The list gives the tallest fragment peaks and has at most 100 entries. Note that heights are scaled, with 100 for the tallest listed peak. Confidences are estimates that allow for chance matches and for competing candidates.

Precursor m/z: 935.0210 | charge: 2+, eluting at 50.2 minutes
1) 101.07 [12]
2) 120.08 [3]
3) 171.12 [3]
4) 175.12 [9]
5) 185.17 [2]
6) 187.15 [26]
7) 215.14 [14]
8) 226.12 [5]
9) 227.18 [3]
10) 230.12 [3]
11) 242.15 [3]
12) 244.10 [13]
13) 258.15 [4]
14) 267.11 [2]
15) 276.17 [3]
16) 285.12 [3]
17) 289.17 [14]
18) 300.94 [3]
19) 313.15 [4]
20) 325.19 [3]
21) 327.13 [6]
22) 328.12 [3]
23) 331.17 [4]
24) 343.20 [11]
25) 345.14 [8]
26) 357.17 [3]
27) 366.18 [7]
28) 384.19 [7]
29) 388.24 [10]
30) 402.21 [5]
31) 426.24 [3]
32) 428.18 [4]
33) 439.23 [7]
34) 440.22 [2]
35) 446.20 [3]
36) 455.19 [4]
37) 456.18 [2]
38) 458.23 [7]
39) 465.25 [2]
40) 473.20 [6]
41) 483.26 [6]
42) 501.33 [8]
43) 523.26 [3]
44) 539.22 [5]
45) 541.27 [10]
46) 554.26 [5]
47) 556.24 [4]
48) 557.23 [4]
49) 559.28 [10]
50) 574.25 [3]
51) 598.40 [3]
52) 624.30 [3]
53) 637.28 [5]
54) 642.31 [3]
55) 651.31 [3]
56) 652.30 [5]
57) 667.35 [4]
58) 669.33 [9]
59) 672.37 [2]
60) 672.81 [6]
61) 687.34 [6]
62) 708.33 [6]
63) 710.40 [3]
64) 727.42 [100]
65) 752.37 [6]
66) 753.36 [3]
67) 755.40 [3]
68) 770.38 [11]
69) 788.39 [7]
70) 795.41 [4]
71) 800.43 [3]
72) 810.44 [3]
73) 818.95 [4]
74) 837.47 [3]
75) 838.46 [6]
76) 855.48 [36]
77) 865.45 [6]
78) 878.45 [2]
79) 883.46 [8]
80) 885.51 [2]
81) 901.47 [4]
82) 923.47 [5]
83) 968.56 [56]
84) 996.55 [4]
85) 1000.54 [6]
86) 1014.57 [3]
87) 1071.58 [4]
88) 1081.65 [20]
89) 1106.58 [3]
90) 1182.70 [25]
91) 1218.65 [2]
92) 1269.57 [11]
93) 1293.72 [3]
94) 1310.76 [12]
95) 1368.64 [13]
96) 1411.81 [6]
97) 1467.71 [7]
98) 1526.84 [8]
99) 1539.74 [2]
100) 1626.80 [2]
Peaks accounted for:
175.12,y_1 +R
289.17,y_2 +N
388.24,y_3 +V
727.42,y_6 +PEL
855.48,y_7 +Q
968.56,y_8 +L
1081.65,y_9 +I
1182.70,y_10 +T
1310.76,y_11 +Q
1411.81,y_12 +T
1526.84,y_13 +D
215.14,b_2 +TI
343.20,b_3 +Q
458.23,b_4 +D
559.28,b_5 +T
687.34,b_6 +Q
788.39,b_7 +T
901.47,b_8 +I
710.40,y_6-NH3
837.47,y_7-H2O
838.46,y_7-NH3
1293.72,y_11-NH3
755.40,y_13-NH3^2
818.95,y_14-H2O^2
325.19,b_3-H2O
440.22,b_4-H2O
541.27,b_5-H2O
669.33,b_6-H2O
770.38,b_7-H2O
883.46,b_8-H2O
996.55,b_9-H2O
187.15,a_2
226.12,QP internal
227.18,IL internal
230.12,TQ internal
242.15,IQ internal
244.10,QD internal
313.15,TQT-H2O internal
327.13,QDT-H2O internal
331.17,TQT internal
345.14,QDT internal
446.20,DTQT internal
473.20,QDTQ internal
101.07,Q immonium
Likeliest peptide: TIQDTQTILQPELVNR, confident, 99%
Modifications: none
Chemical formula: C80H137N23O28
Monoisotopic mass: 1868.0003 Da
Error: +14.5 ppm
Matched intensity: 69%
Bonds covered: 12 of 15
Protein's organism: Leuconostoc gelidum

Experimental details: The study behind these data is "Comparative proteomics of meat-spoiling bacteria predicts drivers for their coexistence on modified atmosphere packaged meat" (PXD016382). Conditions of this sample: material: bacterial cells; medium: meat simulation medium; time: exponential growth phase. Proteins were proteolysed with trypsin. The spectra come from Q Exactive HF-X, and fragmentation was by HCD.